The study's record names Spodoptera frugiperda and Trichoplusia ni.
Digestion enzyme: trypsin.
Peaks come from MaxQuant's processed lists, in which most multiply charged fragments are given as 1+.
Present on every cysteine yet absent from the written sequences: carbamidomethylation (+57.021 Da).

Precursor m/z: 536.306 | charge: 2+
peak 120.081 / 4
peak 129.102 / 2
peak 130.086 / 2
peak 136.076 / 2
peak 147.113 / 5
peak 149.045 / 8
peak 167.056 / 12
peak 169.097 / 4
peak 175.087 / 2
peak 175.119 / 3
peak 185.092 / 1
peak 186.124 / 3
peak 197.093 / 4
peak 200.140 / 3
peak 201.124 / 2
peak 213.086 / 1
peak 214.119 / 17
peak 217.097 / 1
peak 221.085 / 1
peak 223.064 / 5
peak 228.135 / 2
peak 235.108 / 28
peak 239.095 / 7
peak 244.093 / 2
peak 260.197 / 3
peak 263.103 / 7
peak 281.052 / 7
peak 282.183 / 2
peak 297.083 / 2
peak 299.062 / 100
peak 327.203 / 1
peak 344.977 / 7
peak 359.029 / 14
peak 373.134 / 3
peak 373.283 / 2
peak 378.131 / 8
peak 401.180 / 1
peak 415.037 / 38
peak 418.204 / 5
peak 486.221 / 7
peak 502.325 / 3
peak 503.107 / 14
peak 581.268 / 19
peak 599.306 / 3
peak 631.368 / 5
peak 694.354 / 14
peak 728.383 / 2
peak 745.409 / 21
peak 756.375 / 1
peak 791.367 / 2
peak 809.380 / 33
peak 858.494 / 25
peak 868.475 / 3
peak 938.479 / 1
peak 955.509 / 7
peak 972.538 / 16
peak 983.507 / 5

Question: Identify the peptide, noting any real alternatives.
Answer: VNINEELIK
Estimated confidence: 99%

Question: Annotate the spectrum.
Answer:
858.494  y(7)
745.409  y(6)
214.119  b(2)
972.538  y(8)
955.509  y(8)-NH3
486.221  INEE internal
631.368  y(5)
147.113  y(1)
197.093  b(2)-NH3
373.134  NEE internal
260.197  y(2)
502.325  y(4)
186.124  a(2)
373.283  y(3)
728.383  y(6)-NH3
130.086  y(1)-NH3
129.102  y(1)-H2O
327.203  b(3)

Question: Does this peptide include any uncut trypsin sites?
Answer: The peptide contains none.

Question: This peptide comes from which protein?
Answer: Probable ATP-dependent RNA helicase spindle-E (LOC113498636, A0A7E5W1P0, Trichoplusia ni), residues 1075 to 1083.

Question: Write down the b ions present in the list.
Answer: b2 and b3.

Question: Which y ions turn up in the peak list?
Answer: y1, y2, y3, y4, y5, y6, y7 and y8.